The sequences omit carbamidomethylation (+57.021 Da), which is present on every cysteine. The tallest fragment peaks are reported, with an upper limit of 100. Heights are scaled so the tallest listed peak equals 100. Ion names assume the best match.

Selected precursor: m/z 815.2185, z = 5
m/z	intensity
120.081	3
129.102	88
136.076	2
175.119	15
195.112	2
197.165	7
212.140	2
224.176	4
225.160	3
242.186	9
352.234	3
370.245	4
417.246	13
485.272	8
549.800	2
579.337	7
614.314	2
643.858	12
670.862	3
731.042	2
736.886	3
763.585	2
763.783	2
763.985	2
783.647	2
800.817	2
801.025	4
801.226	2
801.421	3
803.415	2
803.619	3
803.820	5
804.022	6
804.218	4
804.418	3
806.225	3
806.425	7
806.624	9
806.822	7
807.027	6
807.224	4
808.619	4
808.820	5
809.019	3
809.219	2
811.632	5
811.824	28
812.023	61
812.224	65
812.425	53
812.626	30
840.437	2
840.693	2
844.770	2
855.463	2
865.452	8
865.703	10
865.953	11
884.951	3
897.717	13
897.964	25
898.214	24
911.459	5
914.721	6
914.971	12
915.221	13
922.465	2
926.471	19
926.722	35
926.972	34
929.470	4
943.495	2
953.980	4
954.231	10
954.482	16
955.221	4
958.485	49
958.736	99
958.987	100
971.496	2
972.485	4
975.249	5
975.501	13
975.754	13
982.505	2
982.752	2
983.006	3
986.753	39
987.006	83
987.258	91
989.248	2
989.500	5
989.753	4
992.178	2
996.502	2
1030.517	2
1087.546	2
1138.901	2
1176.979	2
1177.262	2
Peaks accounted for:
| m/z | ion |
|---|---|
| 175.12 | y1 |
| 417.25 | y3 |
| 579.34 | y10(2+) |
| 643.86 | y11(2+) |
| 736.89 | y13(2+) |
| 801.42 | y14(2+) |
| 865.45 | y15(2+) |
| 943.50 | y16(2+) |
| 731.04 | y19(3+) |
| 844.77 | y22(3+) |
| 911.46 | y24(3+) |
| 954.48 | y25(3+) |
| 992.18 | y26(3+) |
| 242.19 | b2 |
| 370.25 | b3 |
| 485.27 | b4 |
| 614.31 | b5 |
| 549.80 | b9(2+) |
| 670.86 | b11(2+) |
| 884.95 | b15(2+) |
| 929.47 | b24(3+) |
| 972.49 | b25(3+) |
| 855.46 | y7-17 |
| 1087.55 | y19-17(2+) |
| 224.18 | b2-18 |
| 225.16 | b2-17 |
| 352.23 | b3-18 |
| 811.63 | p-18(5+) |
| 811.82 | p-17(5+) |
| 136.08 | imm. Y |
| 812.02 | p-17(5+) 13C |
| 812.22 | p-17(5+) 13C2 |
| 812.43 | p-17(5+) 13C3 |
| 865.95 | y15(2+) 13C |
Candidates:
1. KLQDETNLRLEAENNLAAYRQEADEATLARLDLER, very likely, 90%
Formula: C171H283N53O62 | Theoretical neutral mass: 4071.0621 Da | Intensity explained: 28% | Cleavages seen: 18 of 34 | From protein: Glial fibrillary acidic protein (GFAP, P14136) | Measured neutral mass: 4071.056 Da | Stretches of unproven order: K1-L2, T6-R9, A12-E13, A17-Y19, A23-D24, A26-D32, L33-E34

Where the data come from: The sample was taken from Homo sapiens. Conditions of this sample: material: frontal cortex; clinical group: Alzheimer's disease. Digestion: Lys-N. Run on Orbitrap Eclipse, fragmented with HCD.